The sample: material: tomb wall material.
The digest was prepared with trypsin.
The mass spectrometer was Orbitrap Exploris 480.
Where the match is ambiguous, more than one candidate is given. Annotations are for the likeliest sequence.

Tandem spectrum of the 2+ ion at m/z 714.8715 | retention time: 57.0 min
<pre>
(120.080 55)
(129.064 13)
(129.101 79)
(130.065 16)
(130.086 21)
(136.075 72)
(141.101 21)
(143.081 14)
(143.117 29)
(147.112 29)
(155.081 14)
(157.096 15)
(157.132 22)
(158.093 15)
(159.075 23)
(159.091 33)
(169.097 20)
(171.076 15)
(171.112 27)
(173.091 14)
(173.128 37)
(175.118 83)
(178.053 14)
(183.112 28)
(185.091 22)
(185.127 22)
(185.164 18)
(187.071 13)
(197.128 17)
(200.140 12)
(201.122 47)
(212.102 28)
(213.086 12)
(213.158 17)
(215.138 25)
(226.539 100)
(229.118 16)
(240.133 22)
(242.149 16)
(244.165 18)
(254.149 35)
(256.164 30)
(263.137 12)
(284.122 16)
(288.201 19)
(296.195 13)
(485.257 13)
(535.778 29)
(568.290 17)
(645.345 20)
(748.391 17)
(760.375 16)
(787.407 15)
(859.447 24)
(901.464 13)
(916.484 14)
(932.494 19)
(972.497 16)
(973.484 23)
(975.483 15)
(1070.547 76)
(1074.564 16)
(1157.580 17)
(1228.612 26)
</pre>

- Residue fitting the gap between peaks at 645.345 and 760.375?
  The gap amounts to 115.030; the matching residue is aspartate (D) at residue mass 115.027.

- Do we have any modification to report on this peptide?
  No modification to report.

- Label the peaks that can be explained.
  158.093 = y1-NH3 | 173.128 = a2 | 175.118 = y1 | 183.112 = b2-H2O | 201.122 = b2 | 244.165 = a3 | 254.149 = b3-H2O | 288.201 = y2 | 535.778 = y9(2+) | 645.345 = y5 | 760.375 = y6 | 859.447 = y7 | 973.484 = y8 | 1070.547 = y9 | 1157.580 = y10 | 1228.612 = y11

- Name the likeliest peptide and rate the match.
  VTASPNVDLDELR (firm)

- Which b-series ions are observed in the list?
  b2.